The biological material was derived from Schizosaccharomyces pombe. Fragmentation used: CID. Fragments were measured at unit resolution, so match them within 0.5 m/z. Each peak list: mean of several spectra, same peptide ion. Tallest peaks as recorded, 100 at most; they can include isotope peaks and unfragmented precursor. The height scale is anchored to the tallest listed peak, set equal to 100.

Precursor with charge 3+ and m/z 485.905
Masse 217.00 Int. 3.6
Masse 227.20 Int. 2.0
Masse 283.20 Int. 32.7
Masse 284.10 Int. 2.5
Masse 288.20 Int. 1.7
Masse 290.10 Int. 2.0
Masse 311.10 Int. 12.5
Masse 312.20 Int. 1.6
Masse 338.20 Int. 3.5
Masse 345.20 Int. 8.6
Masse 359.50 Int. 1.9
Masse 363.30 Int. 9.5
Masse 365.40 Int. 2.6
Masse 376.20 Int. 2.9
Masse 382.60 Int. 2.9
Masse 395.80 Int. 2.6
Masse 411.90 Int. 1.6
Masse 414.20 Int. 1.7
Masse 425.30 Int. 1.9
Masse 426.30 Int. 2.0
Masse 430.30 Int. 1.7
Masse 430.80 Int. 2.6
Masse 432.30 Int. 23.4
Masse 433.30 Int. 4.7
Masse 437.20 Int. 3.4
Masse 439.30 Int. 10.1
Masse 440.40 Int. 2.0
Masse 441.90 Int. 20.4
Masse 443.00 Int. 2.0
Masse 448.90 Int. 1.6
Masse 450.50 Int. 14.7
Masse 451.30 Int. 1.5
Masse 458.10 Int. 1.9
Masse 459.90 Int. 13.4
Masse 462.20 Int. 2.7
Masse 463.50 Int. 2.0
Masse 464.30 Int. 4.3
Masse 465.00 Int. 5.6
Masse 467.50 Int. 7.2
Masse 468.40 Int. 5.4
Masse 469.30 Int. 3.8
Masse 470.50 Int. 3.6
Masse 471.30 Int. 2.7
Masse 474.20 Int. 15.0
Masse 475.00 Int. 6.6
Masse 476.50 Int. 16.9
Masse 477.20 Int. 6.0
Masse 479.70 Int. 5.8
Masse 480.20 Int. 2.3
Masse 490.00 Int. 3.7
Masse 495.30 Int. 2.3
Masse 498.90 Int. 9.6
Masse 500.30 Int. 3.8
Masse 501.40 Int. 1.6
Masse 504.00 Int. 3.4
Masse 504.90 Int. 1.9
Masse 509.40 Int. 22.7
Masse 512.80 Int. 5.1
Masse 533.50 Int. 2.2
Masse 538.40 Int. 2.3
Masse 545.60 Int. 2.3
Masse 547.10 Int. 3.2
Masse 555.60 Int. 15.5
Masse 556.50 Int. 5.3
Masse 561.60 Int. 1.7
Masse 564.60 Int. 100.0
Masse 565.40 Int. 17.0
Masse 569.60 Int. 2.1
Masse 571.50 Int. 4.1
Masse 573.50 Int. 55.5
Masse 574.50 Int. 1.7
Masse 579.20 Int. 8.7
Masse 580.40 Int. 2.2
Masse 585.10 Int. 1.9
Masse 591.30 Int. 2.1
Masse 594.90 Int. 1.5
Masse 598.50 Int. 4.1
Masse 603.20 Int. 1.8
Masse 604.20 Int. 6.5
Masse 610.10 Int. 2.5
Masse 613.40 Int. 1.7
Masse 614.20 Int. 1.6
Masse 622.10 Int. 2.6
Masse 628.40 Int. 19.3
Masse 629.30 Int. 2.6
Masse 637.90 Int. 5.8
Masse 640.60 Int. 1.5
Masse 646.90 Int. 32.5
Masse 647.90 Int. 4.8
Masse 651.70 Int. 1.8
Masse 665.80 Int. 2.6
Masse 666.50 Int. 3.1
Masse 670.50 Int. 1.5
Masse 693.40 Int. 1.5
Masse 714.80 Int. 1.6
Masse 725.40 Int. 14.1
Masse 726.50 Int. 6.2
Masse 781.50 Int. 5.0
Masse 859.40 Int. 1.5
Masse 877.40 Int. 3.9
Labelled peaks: {"345.20": "y(3)", "432.30": "y(4)", "579.20": "y(5)", "781.50": "y(7)", "459.90": "y(8)++", "509.40": "y(9)++", "573.50": "y(10)++", "646.90": "y(11)++", "311.10": "b(2)", "877.40": "b(7)", "283.20": "a(2)", "439.30": "b(7)++ or b(3)", "433.30": "y(4) M+1"}
Top hit: YFQVHDSFSGLR
Certainty: 0.99
Modifications: none
Elemental formula: C67H94N18O19
Monoisotopic mass: 1454.6943 Da
Intensity explained: 33%
From protein: Protein transport protein sec1 (sec1, O94590)